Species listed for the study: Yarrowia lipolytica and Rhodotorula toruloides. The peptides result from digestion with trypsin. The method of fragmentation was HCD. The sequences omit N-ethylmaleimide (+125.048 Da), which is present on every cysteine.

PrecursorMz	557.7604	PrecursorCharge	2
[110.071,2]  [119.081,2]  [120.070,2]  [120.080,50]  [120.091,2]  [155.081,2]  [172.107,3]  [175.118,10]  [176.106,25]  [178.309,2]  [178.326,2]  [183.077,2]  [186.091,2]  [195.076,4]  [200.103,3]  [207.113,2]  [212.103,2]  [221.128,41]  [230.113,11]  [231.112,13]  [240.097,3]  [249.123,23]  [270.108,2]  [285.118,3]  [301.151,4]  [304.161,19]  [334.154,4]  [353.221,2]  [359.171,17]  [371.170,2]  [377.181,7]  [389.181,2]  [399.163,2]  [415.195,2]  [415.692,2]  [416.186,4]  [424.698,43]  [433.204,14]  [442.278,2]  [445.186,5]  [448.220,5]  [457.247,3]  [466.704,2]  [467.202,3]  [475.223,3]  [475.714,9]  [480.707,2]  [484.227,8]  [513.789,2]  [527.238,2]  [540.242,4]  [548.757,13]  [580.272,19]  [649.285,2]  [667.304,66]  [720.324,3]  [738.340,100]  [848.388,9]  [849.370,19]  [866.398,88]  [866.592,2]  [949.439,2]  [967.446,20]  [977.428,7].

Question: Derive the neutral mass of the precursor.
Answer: 1113.506 Da, i.e. (m/z − 1.00728) × 2.

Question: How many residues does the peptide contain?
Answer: It has 9 residues.

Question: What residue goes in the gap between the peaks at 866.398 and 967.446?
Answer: Observed 101.048, residue mass 101.048, matched to threonine (T).

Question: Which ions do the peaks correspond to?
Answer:
  738.340 y6
  866.398 y7
  667.304 y5
  120.080 Imm-F
  424.698 y7-H2O++
  221.128 a2
  249.123 b2
  967.446 y8
  849.370 y7-NH3
  580.272 y4
  304.161 y2
  359.171 b3-H2O
  433.204 y3
  231.112 b2-H2O
  548.757 precursor-H2O++
  230.113 internal-TQ
  175.118 y1
  475.714 y8-NH3++
  848.388 y7-H2O
  484.227 y8++
  377.181 b3
  448.220 b4
  301.151 internal-TQA
  334.154 y5++
  720.324 y6-H2O
  200.103 internal-QA
  172.107 internal-QA-CO
  475.223 y8-H2O++
  949.439 y8-H2O
  212.103 internal-TQ-H2O
  415.195 y3-H2O

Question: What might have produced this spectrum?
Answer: FTQASFEER (very strong)